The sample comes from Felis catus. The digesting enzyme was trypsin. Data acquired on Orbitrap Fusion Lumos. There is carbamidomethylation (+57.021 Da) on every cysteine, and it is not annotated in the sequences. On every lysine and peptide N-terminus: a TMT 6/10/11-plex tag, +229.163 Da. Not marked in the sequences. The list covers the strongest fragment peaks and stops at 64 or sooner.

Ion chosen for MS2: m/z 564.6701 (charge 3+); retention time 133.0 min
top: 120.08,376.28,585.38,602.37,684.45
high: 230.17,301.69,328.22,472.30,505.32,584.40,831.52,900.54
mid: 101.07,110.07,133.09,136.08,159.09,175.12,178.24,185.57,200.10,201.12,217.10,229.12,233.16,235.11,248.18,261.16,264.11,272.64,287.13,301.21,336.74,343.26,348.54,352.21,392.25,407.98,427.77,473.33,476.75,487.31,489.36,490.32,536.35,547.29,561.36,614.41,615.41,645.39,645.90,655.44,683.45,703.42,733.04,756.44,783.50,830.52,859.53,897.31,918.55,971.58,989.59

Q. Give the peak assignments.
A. 376.28 (y1 +K) | 505.32 (y2 +E) | 602.37 (y3 +P) | 301.69 (y3^2) | 703.42 (y4 +T) | 352.21 (y4^2) | 343.26 (b1 +I) | 472.30 (b2 +E) | 585.38 (b3 +L) | 684.45 (b4 +V) | 831.52 (b5 +F) | 918.55 (b6 +S) | 989.59 (b7 +A) | 487.31 (y2-H2O) | 756.44 (y5-H2O) | 900.54 (b6-H2O) | 971.58 (b7-H2O) | 217.10 (int(FS-H2O)) | 235.11 (int(FS)) | 120.08 (Imm-F) | 230.17 (cleaved tag)

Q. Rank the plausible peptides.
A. IELVFSATPEK
ID confidence: 0.99

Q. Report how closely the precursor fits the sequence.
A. From the calculated m/z, 564.6710, an error of -1.6 ppm follows.